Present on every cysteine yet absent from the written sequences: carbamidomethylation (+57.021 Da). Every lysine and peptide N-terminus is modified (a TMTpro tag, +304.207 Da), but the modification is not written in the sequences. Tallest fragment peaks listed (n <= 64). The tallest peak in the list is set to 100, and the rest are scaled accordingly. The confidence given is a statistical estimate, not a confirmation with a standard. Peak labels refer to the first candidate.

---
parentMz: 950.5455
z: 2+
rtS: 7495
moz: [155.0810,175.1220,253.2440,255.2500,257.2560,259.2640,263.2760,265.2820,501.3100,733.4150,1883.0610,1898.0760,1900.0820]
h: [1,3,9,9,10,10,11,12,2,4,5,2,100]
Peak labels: 175.12: y1, 501.31: y4, 733.42: b4, 1900.08: p
Peptide call: NLNSPVLLEDNVIR (possible, 60%)
Neutral mass: 1899.076 Da

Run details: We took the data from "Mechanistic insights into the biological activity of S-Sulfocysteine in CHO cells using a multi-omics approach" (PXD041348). Species: Cricetulus griseus. Sample details: run type: fraction series; strain: CHO-K1 GS; material: cells; extract: tryptic peptides, high pH reversed-phase fraction; fraction: fraction 2. The proteins underwent trypsin digestion. For these measurements the instrument was timsTOF Pro.